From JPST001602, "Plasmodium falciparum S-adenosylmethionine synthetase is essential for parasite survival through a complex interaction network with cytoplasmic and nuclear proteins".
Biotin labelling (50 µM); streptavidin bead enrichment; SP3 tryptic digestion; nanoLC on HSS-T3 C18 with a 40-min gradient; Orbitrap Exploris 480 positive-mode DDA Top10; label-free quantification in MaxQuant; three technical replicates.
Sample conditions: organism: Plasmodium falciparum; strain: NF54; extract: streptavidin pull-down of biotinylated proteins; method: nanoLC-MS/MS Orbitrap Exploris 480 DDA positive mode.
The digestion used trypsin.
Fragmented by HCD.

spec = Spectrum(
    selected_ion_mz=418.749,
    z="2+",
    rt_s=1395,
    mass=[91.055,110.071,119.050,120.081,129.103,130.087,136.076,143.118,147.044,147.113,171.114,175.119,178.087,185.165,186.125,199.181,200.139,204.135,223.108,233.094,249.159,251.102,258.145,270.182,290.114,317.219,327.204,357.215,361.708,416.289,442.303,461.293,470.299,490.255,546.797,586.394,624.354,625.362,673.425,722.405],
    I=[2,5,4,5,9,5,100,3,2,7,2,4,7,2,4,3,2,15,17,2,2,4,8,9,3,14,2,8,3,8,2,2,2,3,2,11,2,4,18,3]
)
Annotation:
- 147.113: y1 +K
- 204.135: y2 +G
- 317.219: y3 +I
- 416.289: y4 +V
- 586.394: y6 +GI
- 673.425: y7 +S
- 251.102: b2 +YS
- 129.103: y1-H2O
- 130.087: y1-NH3
- 186.125: y2-H2O
- 233.094: b2-H2O
- 290.114: b3-H2O
- 223.108: a2
- 143.118: int. GI-CO
- 171.114: int. GI
- 258.145: int. SGI
- 270.182: int. GIV
- 357.215: int. SGIV
- 136.076: imm(Y)
Sequence: YSGIVIGK
Confidence: very high
Mods: none
Chemical formula: C39H65N9O11
Matched intensity: 80%
Measured neutral mass: 835.483 Da